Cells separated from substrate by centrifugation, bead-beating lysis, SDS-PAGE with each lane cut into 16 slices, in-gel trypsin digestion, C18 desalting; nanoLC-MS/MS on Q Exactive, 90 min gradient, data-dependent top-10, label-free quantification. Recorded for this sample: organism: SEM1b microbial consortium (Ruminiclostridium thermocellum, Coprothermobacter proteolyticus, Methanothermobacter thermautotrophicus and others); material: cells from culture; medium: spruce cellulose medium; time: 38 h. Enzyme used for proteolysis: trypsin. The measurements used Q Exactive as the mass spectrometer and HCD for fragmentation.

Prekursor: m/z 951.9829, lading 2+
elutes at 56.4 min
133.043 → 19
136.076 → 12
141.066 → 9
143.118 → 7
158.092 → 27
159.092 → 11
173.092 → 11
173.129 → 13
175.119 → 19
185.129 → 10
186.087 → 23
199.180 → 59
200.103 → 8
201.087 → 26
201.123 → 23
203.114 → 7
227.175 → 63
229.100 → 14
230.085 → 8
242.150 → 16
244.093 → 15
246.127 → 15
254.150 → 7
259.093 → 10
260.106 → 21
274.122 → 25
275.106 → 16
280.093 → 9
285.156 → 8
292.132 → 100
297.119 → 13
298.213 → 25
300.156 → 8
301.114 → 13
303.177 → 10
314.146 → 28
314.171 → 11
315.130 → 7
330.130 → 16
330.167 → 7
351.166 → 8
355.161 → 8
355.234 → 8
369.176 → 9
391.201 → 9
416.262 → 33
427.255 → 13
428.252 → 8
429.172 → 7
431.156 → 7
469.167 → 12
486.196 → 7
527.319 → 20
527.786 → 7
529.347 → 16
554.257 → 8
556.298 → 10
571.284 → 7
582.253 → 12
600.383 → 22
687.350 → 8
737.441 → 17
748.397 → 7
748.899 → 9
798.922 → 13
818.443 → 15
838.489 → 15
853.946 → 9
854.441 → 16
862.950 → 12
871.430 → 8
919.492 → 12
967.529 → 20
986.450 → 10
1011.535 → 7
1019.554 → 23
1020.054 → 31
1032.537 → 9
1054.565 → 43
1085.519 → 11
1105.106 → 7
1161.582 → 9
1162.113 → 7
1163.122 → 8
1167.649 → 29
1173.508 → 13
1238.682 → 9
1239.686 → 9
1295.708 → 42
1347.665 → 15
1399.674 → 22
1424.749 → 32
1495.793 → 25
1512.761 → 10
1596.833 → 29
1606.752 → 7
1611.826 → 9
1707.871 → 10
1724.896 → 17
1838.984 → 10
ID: LLAEEWEDVKADIVC(cam)L
How sure: 99%
Calculated mass: 1901.9445 Da | Mass error: +3.6 ppm | Cleavages seen: 11 of 15 | Termini: one end was not made by the enzyme | Order not fixed by the main ion series: K10-D12, C15-L16
Peak annotations:
133.043 imm(C(cam))
159.092 imm(W)
199.180 a2
227.175 b2
274.122 y2-H2O
292.132 y2
298.213 b3
300.156 ADI internal
314.171 LAE internal
330.130 AEE internal
391.201 y3
427.255 b4
428.252 KADI internal
431.156 WED internal
556.298 b5
818.443 y7
986.450 b8
1032.537 y9
1085.519 b9
1161.582 y10
1347.665 y11
1399.674 b12
1512.761 b13
1611.826 b14